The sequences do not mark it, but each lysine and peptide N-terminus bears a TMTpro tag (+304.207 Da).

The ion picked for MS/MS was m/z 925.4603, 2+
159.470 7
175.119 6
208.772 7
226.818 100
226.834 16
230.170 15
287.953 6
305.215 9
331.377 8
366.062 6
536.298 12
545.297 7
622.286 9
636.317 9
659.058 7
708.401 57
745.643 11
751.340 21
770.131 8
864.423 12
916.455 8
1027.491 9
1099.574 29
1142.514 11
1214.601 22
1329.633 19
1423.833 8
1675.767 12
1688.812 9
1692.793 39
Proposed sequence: TDDDLYDTVIGYR [99%]
PTMs: only the fixed ones
Elemental formula: C75[13C]7H125N17[15N]2O29
Labelled peaks:
159.470 7 unassigned
175.119 6 y1
208.772 7 unassigned
226.818 100 unassigned
226.834 16 unassigned
230.170 15 unassigned
287.953 6 unassigned
305.215 9 whole tag
331.377 8 unassigned
366.062 6 unassigned
536.298 12 unassigned
545.297 7 unassigned
622.286 9 unassigned
636.317 9 b3
659.058 7 unassigned
708.401 57 y6
745.643 11 unassigned
751.340 21 b4
770.131 8 unassigned
864.423 12 b5
916.455 8 prec-H2O^2
1027.491 9 b6
1099.574 29 y9
1142.514 11 b7
1214.601 22 y10
1329.633 19 y11
1423.833 8 unassigned
1675.767 12 unassigned
1688.812 9 unassigned
1692.793 39 unassigned

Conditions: Proteins were digested with trypsin. Tandem mass spectra were obtained on Orbitrap Fusion Lumos.